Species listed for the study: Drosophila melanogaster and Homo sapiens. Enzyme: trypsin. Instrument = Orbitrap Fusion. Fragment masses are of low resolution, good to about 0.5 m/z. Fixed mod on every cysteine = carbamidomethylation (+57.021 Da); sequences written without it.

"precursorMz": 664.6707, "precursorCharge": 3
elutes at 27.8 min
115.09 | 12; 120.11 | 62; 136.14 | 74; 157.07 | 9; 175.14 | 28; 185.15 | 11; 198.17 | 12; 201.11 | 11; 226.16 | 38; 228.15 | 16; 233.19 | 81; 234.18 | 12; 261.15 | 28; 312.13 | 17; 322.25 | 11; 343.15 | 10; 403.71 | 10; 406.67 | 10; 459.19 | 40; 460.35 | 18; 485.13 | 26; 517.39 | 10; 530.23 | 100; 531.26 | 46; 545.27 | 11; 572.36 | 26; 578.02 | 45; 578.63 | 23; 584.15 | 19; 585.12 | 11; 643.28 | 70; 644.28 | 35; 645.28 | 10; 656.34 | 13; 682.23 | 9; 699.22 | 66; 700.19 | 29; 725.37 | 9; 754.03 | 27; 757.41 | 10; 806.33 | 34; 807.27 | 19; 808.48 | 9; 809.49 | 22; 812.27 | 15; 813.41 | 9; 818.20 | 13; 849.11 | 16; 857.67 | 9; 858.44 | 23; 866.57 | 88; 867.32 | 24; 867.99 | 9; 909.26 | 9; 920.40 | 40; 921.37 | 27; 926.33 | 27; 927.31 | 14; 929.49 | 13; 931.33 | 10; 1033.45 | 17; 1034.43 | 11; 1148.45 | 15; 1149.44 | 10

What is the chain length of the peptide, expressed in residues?
17 residues.

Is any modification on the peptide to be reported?
None.

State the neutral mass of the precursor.
From (m/z − 1.00728) × 3 we get 1990.990 Da.

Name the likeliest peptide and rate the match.
IFPQGSDVDINYLAFHR (confidence 0.99)

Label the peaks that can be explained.
530.23 -> y4, 866.57 -> y15 2+, 233.19 -> a2, 136.14 -> imm Y, 643.28 -> y5, 120.11 -> imm F, 531.26 -> y4 M+1, 578.02 -> y15 3+, 459.19 -> y3, 920.40 -> y7, 644.28 -> y5 M+1, 806.33 -> y6, 175.14 -> y1, 261.15 -> b2, 754.03 -> y13 2+, 921.37 -> y7 M+1, 807.27 -> y6 M+1, 312.13 -> y2, 1033.45 -> y8, 1148.45 -> y9, 322.25 -> y5 2+, 1034.43 -> y8 M+1, 517.39 -> y8 2+, 1149.44 -> y9 M+1, 403.71 -> y6 2+, 909.26 -> b16 2+, 725.37 -> y12 2+

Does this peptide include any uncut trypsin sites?
Zero missed sites.

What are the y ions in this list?
y1, y2, y3, y4, y5, y6, y7, y8, y9, y12, y13 and y15.

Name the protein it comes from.
THO complex subunit 6 (thoc6, Q9VTV1, Drosophila melanogaster), residues 55 to 71.

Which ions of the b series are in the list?
b2 and b16.